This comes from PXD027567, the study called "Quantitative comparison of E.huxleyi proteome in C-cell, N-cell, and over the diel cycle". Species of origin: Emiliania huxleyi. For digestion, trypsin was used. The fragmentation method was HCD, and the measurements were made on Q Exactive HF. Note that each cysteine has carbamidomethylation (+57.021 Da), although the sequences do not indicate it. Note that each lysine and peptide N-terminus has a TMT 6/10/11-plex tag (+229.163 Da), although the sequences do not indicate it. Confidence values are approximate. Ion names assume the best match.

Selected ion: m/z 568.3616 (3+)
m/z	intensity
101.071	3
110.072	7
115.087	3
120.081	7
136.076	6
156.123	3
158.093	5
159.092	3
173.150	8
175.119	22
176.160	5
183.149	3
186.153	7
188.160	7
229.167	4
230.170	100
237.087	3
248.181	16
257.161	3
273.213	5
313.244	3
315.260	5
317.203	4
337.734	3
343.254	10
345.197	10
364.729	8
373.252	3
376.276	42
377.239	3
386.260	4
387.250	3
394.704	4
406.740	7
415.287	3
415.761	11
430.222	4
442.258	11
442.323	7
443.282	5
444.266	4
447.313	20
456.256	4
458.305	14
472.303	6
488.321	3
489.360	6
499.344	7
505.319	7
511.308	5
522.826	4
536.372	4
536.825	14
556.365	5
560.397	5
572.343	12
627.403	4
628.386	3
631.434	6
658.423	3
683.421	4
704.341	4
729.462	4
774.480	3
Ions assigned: 376.276 = y1 +K, 447.313 = y2 +A, 560.397 = y3 +L, 631.434 = y4 +A, 345.197 = b1 +D, 387.250 = b3²⁺ +KA, 415.761 = b4²⁺ +G, 472.303 = b5²⁺ +L, 536.825 = b6²⁺ +E, 572.343 = b7²⁺ +A, 317.203 = a1, 230.170 = intact tag
Matches: {"DKAGLEALAK": "almost certain"}
Elemental formula: C68[13C]12H138N15[15N]3O21
Error: +1.9 ppm
Explained intensity: 45%
Backbone bonds with an ion: 8 of 9
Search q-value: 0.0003
Protein: Light harvesting protein (Lhcf21_1, R1CGG7)
Residues: 21-30
Organism: Emiliania huxleyi
Precursor neutral mass: 1702.063 Da
Residues the ladder does not order: K2-A3